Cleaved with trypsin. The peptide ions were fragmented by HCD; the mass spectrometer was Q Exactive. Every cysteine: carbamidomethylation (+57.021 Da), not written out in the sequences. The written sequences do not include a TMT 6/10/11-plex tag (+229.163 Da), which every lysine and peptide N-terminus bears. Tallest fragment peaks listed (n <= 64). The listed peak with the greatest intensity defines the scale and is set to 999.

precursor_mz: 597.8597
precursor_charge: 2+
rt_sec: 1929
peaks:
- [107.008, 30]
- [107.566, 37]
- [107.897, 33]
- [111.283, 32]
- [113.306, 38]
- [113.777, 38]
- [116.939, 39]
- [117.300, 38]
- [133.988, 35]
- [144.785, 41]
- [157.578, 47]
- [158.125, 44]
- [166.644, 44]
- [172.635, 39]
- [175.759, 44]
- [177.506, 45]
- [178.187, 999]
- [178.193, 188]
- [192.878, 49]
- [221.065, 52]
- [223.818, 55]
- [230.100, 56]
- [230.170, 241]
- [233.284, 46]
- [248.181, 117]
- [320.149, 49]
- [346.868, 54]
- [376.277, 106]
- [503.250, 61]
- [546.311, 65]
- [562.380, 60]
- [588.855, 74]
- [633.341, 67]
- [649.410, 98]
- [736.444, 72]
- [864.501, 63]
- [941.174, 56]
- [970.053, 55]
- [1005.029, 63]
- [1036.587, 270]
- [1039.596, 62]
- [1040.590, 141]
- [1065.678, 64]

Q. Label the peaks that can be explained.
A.
y1 +K 376.277
y3 +VS 562.380
y4 +S 649.410
y5 +S 736.444
y6 +Q 864.501
b3 +TQS 546.311
b4 +S 633.341
parent-H2O^2+ 588.855
whole tag 230.170

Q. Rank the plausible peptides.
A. TQSSVSK
P(correct): 99%
Other possibilities: none

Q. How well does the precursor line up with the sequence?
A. Theory gives m/z 597.8583; the error is then +2.3 ppm.

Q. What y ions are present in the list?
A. y1, y3, y4, y5 and y6.